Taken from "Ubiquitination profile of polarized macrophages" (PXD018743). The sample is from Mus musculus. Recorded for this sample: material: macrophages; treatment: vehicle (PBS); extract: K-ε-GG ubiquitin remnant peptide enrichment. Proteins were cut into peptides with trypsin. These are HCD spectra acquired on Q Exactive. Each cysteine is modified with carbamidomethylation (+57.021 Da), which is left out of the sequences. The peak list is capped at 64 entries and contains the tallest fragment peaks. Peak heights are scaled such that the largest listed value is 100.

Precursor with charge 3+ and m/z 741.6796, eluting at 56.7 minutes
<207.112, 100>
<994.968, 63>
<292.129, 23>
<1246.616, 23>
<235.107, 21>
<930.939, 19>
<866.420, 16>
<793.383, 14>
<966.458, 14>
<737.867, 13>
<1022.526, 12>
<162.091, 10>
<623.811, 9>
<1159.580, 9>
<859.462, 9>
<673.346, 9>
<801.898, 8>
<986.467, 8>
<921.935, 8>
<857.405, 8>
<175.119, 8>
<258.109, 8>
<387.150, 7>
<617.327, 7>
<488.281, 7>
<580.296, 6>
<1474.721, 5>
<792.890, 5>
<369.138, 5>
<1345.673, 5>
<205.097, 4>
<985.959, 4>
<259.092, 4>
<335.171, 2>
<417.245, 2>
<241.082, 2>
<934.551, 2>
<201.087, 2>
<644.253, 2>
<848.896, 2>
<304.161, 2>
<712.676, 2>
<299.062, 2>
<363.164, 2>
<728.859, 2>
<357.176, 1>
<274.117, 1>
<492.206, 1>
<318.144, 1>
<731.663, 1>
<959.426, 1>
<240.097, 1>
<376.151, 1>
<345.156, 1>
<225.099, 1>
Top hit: SFGAEEQEVSHYK(gg)EALER (0.99)
Modifications: a diglycine remnant of ubiquitin on K13 | Chemical formula: C95H143N27O35 | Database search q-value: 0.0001 | From protein: Antigen peptide transporter 2 (Tap2, P36371) | Protein positions: 343-360 | Neutral mass: 2222.017 Da | Order not fixed by the main ion series: S1-F2
Ions assigned: y1 (175.119); y2 (304.161); y3 (417.245); y4 (488.281); y5 (617.327); y6 (859.462); y7 (1022.526); y8 (1159.580); y8++ (580.296); y9 (1246.616); y9++ (623.811); y10 (1345.673); y10++ (673.346); y11 (1474.721); y11++ (737.867); y12++ (801.898); y13++ (866.420); y14++ (930.939); y15++ (966.458); y16++ (994.968); b2 (235.107); b3 (292.129); b4 (363.164); b5 (492.206); y11-H2O++ (728.859); y12-H2O++ (792.890); y12-NH3++ (793.383); y13-H2O++ (857.405); y14-H2O++ (921.935); y16-H2O++ (985.959); b3-H2O (274.117); b4-H2O (345.156); a2 (207.112); a4 (335.171); int(AE) (201.087); int(FG) (205.097); int(SH) (225.099); int(EQ-H2O) (240.097); int(EE-H2O) (241.082); int(EQ) (258.109); int(EE) (259.092); int(QEV) (357.176); int(EEQ-H2O) (369.138); int(EEQ) (387.150); y16-H2O++ iso1 (986.467)